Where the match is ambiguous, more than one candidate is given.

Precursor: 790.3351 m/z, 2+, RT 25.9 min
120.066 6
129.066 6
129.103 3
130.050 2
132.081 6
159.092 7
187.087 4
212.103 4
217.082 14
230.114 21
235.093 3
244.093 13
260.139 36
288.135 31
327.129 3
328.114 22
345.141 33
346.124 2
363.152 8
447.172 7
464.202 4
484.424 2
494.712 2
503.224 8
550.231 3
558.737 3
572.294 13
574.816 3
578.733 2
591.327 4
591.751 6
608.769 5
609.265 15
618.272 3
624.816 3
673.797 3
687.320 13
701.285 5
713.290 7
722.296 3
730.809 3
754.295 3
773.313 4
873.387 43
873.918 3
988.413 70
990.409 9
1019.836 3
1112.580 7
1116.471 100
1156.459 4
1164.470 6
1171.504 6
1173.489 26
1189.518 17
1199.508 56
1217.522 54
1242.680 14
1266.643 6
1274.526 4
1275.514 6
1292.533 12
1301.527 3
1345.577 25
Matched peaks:
120.07,y1 +T
235.09,y2 +D
363.15,y3 +Q
464.20,y4 +T
1164.47,y10
1292.53,y11 +Q
288.14,b2 +TW
572.29,b4 +QR
687.32,b5 +D
873.39,b7 +GE
988.41,b8 +D
494.71,b8²⁺
1116.47,b9 +Q
558.74,b9²⁺
1217.52,b10 +T
609.27,b10²⁺
1345.58,b11 +Q
730.81,b12²⁺ +D
217.08,y2-H2O
345.14,y3-H2O
346.12,y3-NH3
447.17,y4-NH3
1274.53,y11-H2O
1275.51,y11-NH3
550.23,b9-NH3²⁺
1199.51,b10-H2O
722.30,b12-NH3²⁺
260.14,a2
1189.52,a10
212.10,internal QT-H2O
230.11,internal QT
244.09,internal DQ
159.09,immonium W
Sequences that fit:
1) TWQRDGEDQTQDT 0.99
PTMs: none; Formula: C63H94N20O28; Monoisotopic mass: 1578.6546 Da; Mass error: +0.6 ppm; Matched intensity: 77%; Observed mass: 1578.656 Da

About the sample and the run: Species of origin: Homo sapiens. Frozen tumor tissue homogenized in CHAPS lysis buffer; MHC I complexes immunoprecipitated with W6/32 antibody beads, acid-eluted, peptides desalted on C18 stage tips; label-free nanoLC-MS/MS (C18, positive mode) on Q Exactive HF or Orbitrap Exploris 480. Sample details: material: lung tumor tissue; clinical group: non-small cell lung carcinoma; extract: MHC class I immunoprecipitation (W6/32), eluted peptides. Take into account that no protease digestion was applied to these peptides.